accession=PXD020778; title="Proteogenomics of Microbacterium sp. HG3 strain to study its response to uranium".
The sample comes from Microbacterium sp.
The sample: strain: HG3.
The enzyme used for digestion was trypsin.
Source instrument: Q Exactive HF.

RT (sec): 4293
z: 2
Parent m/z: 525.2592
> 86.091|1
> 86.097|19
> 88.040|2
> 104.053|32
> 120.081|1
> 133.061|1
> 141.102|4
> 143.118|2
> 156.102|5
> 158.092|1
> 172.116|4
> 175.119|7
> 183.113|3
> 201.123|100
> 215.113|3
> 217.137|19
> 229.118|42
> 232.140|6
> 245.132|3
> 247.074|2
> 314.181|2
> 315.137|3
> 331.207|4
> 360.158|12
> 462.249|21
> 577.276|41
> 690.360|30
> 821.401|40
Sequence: DIMIDMVGR
Confidence in the match: fairly confident
Competing matches: DLMLDMVGR (doubtful)
Mass alone cannot separate the I and L versions.
Formula: C43H76N12O14S2
Monoisotopic mass: 1048.5045 Da
Intensity explained: 94%
Stretches of unproven order: D1-I2
Fragment assignments for the first candidate: 86.097 imm L/I; 88.040 a1; 104.053 imm M; 158.092 y1-17; 175.119 y1; 201.123 a2; 215.113 y2-17; 217.137 IM-28 internal; 229.118 b2; 232.140 y2; 245.132 IM internal; 247.074 DM internal; 314.181 y3-17; 331.207 y3; 360.158 b3; 462.249 y4; 577.276 y5; 690.360 y6; 821.401 y7